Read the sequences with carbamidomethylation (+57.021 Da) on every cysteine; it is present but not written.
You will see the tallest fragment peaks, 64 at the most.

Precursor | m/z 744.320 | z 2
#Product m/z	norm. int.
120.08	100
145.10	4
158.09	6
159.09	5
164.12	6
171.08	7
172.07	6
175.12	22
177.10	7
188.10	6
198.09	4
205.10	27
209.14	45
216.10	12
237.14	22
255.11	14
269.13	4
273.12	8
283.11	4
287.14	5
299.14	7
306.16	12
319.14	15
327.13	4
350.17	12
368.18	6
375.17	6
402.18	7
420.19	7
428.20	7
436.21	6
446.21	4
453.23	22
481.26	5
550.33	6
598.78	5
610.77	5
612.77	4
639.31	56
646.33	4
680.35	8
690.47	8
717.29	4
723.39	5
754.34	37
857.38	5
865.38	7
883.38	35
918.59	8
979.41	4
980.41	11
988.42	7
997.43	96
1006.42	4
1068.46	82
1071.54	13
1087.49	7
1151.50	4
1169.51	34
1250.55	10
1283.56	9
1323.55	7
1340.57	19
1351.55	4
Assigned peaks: 175.12 (y1+), 306.16 (y2+), 453.23 (y3+), 639.31 (y4+), 754.34 (y5+), 883.38 (y6+), 997.43 (y7+), 1068.46 (y8+), 1169.51 (y9+), 1283.56 (y10+), 1340.57 (y11+), 205.10 (b2+), 319.14 (b3+), 420.19 (b4+), 158.09 (y1-NH3+), 436.21 (y3-NH3+), 865.38 (y6-H2O+), 979.41 (y7-H2O+), 980.41 (y7-NH3+), 1151.50 (y9-H2O+), 1323.55 (y11-NH3+), 402.18 (b4-H2O+), 717.29 (b7-NH3+), 177.10 (a2+), 172.07 (int GN), 188.10 (int NT-CO), 198.09 (int NT-H2O), 216.10 (int NT), 255.11 (int GNT-H2O), 269.13 (int NTA-H2O), 273.12 (int GNT), 287.14 (int NTA), 120.08 (imm. F), 159.09 (imm. W)
Plausible peptides:
* FGNTANEDWFMR (confidence 99%)
Modifications: none
Elemental formula: C66H90N18O20S
Monoisotopic mass: 1486.6299 Da
Cleavages seen: 11 of 11
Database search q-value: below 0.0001
Protein match: Eukaryotic translation initiation factor 4 gamma 3 isoform X1 (LOC113495640, A0A7E5VPR5)
Neutral mass: 1486.625 Da
Residues the ladder does not order: none

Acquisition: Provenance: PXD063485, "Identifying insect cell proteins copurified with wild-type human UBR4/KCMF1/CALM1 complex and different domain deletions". Material from Trichoplusia ni was analysed. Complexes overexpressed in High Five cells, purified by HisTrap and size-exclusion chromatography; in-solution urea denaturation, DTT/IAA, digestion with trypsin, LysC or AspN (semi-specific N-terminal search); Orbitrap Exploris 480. Recorded for this sample: strain: High Five cells; material: purified recombinant human UBR4/KCMF1/CALM1 complex with copurified insect proteins; extract: HisTrap affinity and size-exclusion purification. Proteolysis was carried out with trypsin. Measured on Orbitrap Exploris 480 (HCD).